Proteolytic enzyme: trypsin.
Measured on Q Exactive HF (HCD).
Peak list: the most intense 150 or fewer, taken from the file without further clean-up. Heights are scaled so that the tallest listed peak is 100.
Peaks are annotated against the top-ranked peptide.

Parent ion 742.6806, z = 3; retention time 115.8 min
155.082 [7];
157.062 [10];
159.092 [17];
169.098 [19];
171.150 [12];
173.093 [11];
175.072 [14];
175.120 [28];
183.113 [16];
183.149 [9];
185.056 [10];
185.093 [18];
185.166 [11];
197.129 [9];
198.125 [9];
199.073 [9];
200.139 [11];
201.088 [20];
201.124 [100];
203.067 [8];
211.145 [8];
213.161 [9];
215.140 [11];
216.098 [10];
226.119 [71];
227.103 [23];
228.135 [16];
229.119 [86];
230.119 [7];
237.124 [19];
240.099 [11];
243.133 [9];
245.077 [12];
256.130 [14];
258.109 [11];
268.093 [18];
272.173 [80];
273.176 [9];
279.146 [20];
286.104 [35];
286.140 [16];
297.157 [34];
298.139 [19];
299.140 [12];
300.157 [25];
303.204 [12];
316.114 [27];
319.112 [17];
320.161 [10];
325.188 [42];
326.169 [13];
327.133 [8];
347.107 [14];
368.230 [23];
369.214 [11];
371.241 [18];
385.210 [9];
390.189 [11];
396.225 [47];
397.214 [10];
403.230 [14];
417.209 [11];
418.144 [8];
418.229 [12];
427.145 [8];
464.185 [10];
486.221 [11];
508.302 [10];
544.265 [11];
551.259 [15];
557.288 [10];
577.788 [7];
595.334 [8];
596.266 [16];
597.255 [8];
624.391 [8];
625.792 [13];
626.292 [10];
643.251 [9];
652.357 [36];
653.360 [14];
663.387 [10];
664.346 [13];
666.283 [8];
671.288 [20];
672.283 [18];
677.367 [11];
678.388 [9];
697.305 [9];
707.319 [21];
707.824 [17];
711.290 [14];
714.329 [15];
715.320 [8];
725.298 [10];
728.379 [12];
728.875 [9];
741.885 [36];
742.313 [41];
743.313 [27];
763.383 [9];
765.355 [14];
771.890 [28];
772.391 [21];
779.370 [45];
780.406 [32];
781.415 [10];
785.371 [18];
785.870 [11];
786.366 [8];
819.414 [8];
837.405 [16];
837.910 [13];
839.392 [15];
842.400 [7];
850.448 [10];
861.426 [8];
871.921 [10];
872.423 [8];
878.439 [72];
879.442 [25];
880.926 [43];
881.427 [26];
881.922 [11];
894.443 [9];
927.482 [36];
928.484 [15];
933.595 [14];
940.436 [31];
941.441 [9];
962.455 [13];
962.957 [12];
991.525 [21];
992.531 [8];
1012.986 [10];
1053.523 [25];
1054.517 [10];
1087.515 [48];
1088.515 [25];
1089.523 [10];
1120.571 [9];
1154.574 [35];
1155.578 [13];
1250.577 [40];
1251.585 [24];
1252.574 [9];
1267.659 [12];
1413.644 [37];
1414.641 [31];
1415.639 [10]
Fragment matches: 175.120 is y1+ +R, 272.173 is y2+ +P, 371.241 is y3+ +V, 508.302 is y4+ +H, 595.334 is y5+ +S, 652.357 is y6+ +G, 780.406 is y7+ +Q, 927.482 is y8+ +F, 1087.515 is y9+ +C(+57.02), 544.265 is y9++, 1250.577 is y10+ +Y, 625.792 is y10++, 1413.644 is y11+ +Y, 707.319 is y11++, 785.371 is y13++ +GV, 229.119 is b2+ +VE, 300.157 is b3+ +A, 714.329 is b7+, 763.383 is y7-NH3+, 201.124 is a2+, 286.140 is DLG internal, 316.114 is AED internal, 320.161 is GVY internal, 385.210 is DLGV internal, 273.176 is y2+ M+1, 626.292 is y10++ M+1, 653.360 is y6+ M+1, 707.824 is y11++ M+1, 781.415 is y7+ M+1, 785.870 is y13++ M+1, 786.366 is y13++ M+2, 928.484 is y8+ M+1, 1088.515 is y9+ M+1, 1089.523 is y9+ M+2, 1251.585 is y10+ M+1, 1414.641 is y11+ M+1, 1415.639 is y11+ M+2
Potential peptides: {"VEAEDLGVYYC(+57.02)FQGSHVPR": "confident, 99%"}
Modifications: carbamidomethylation on C11
Elemental formula: C99H144N26O31S
Monoisotopic mass: 2225.0212 Da
Precursor mass error: -0.5 ppm
Cleavages seen: 15 of 18
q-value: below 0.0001
Precursor neutral mass: 2225.020 Da
Order taken from the database: V1-E2, E4-L6